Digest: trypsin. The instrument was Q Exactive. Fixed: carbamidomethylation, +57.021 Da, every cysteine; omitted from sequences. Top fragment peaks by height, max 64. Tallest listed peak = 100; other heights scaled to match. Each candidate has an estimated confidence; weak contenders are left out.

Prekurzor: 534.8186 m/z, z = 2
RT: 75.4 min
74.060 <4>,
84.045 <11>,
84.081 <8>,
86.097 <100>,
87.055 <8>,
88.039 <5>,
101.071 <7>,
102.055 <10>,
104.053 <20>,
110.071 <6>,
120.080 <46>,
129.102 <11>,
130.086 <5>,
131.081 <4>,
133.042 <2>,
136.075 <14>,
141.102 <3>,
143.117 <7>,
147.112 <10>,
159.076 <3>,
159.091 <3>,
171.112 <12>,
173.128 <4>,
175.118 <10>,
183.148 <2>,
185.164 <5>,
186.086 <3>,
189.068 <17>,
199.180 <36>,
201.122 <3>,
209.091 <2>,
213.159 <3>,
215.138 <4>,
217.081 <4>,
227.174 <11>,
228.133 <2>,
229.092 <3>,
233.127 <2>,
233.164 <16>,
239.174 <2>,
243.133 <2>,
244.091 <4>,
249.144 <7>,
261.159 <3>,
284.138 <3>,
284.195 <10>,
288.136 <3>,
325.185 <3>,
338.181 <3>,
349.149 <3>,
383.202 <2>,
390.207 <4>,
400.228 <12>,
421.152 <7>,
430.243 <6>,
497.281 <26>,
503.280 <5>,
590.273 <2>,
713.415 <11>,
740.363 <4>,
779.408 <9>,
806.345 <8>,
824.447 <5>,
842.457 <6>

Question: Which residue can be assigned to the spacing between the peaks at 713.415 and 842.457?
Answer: The peaks are 129.042 apart, matching glutamate (E) with residue mass 129.043.

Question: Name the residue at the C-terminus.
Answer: Lysine, symbol K.

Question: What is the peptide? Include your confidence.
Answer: LIEPINLEK
Conf.: good

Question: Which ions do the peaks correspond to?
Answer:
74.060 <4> none,
84.045 <11> imm E-H2O,
84.081 <8> imm K-NH3,
86.097 <100> imm L/I,
87.055 <8> imm N,
88.039 <5> none,
101.071 <7> none,
102.055 <10> imm E,
104.053 <20> none,
110.071 <6> none,
120.080 <46> none,
129.102 <11> y1-H2O,
130.086 <5> y1-NH3,
131.081 <4> none,
133.042 <2> none,
136.075 <14> none,
141.102 <3> none,
143.117 <7> none,
147.112 <10> y1,
159.076 <3> none,
159.091 <3> none,
171.112 <12> none,
173.128 <4> none,
175.118 <10> none,
183.148 <2> none,
185.164 <5> none,
186.086 <3> none,
189.068 <17> none,
199.180 <36> a2,
201.122 <3> none,
209.091 <2> none,
213.159 <3> none,
215.138 <4> none,
217.081 <4> none,
227.174 <11> b2,
228.133 <2> none,
229.092 <3> none,
233.127 <2> none,
233.164 <16> none,
239.174 <2> none,
243.133 <2> none,
244.091 <4> none,
249.144 <7> none,
261.159 <3> none,
284.138 <3> none,
284.195 <10> none,
288.136 <3> none,
325.185 <3> int(PIN),
338.181 <3> none,
349.149 <3> none,
383.202 <2> none,
390.207 <4> none,
400.228 <12> none,
421.152 <7> none,
430.243 <6> none,
497.281 <26> none,
503.280 <5> y4,
590.273 <2> none,
713.415 <11> y6,
740.363 <4> none,
779.408 <9> none,
806.345 <8> none,
824.447 <5> y7-H2O,
842.457 <6> y7

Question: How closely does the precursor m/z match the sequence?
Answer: Against the calculated m/z of 534.8186, the error is 0.0 ppm.